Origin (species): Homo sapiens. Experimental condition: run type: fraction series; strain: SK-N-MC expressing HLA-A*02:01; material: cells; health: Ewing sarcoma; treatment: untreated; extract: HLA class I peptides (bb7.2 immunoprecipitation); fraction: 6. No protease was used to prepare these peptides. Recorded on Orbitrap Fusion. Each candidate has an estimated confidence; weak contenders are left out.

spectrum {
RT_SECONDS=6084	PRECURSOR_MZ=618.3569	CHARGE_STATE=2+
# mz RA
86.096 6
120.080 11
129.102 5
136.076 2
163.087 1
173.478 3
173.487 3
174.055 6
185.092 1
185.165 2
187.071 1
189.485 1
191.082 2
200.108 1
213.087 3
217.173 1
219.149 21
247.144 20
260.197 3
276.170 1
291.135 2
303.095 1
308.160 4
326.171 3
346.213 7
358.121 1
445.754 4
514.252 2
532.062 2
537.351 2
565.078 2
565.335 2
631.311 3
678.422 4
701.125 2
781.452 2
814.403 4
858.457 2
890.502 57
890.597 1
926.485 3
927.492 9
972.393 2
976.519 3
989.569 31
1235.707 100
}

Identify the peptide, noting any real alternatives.
FVVPDLTGFKL (0.99)

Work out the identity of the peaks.
86.10 imm(L/I) | 120.08 imm(F) | 185.09 int. PD-CO | 213.09 int. PD | 219.15 a2 | 247.14 b2 | 260.20 y2 | 276.17 int. FK | 326.17 int. PDL | 346.21 b3 | 445.75 y8++ | 565.34 y5 | 631.31 int. PDLTGF | 678.42 y6 | 890.50 y8 | 976.52 b9 | 989.57 y9 | 1235.71 prec